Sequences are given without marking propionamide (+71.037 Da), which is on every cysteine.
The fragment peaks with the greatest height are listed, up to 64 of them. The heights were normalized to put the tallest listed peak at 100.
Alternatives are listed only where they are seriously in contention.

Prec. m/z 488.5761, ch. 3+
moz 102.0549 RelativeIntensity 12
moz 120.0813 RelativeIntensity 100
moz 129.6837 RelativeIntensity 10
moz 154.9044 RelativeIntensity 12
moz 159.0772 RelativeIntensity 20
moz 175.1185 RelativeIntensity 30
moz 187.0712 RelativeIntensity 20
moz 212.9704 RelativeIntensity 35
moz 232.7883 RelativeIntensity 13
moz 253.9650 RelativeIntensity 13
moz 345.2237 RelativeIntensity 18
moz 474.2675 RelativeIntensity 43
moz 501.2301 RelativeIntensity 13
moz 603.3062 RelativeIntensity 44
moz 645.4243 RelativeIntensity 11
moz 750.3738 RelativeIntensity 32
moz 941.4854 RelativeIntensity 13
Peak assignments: 102.05 [imm E] | 120.08 [imm F] | 159.08 [a2] | 175.12 [y1] | 187.07 [b2] | 345.22 [y3] | 474.27 [y4] | 501.23 [b5] | 603.31 [y5] | 750.37 [y6]
Best match: DATNVAAAFEEAVR
Estimated confidence: 99%
Not ruled out: n/a
Modifications: none
Elemental formula: C62H98N18O23
Error: +0.9 ppm
Backbone bonds with an ion: 7 of 13
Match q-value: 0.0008
Organism: Bos taurus
Neutral mass: 1462.706 Da
Order not fixed by the main ion series: D1-A2, T3-V5, A12-V13

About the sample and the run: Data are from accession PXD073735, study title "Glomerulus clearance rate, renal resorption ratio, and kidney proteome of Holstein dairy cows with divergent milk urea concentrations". Sample: Bos taurus. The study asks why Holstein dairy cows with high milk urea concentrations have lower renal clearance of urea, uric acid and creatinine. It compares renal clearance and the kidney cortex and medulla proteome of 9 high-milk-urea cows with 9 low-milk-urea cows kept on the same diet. Conditions of this sample: strain: German Holstein; material: kidney cortex and medulla; medium: total mixed ration, 15% crude protein. The digestion used trypsin. Acquisition instrument: Q Exactive HF.